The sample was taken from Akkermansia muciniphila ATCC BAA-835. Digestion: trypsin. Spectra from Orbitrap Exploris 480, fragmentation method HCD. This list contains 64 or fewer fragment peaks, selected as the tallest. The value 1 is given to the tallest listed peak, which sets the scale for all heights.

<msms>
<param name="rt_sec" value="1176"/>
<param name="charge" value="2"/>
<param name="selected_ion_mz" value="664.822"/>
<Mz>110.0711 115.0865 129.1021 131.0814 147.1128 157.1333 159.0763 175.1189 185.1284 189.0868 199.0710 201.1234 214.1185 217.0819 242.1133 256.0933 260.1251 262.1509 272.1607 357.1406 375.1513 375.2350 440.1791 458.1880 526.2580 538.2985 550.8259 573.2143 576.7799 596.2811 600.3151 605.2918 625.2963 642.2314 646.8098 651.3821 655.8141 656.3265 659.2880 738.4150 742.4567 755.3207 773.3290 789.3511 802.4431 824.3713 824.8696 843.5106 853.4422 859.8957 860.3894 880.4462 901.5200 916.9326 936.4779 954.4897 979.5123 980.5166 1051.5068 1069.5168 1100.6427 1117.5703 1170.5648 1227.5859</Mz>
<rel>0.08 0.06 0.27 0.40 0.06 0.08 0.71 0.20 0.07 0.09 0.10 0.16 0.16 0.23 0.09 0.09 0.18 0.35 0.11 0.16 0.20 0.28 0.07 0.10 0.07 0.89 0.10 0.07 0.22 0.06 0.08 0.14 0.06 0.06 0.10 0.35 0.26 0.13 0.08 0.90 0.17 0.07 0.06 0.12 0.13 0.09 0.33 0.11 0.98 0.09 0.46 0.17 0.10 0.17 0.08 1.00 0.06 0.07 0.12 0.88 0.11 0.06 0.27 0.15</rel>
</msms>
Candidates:
1) TGTDTDSIYISR, 99%
Calculated mass: 1327.6256 Da; Matched intensity: 71%; Backbone bonds with an ion: 11 of 11; Protein: Peptidase M42 family protein (Amuc_0537, B2UP05); Protein's organism: Akkermansia muciniphila; Measured neutral mass: 1327.629 Da
Fragment ions: 131.0814 (a2), 159.0763 (b2), 175.1189 (y1), 189.0868 (TD-CO internal), 199.0710 (TD-H2O internal), 201.1234 (SI internal), 217.0819 (TD internal), 242.1133 (b3-H2O), 260.1251 (b3), 262.1509 (y2), 357.1406 (b4-H2O), 375.1513 (b4), 375.2350 (y3), 458.1880 (b5-H2O), 526.2580 (y9-H2O++), 538.2985 (y4), 573.2143 (b6-H2O), 576.7799 (y10-H2O++), 605.2918 (y11-H2O++), 651.3821 (y5), 655.8141 (p-H2O++), 738.4150 (y6), 773.3290 (b8-H2O), 853.4422 (y7), 936.4779 (y8-H2O), 954.4897 (y8), 1051.5068 (y9-H2O), 1069.5168 (y9), 1170.5648 (y10), 1227.5859 (y11)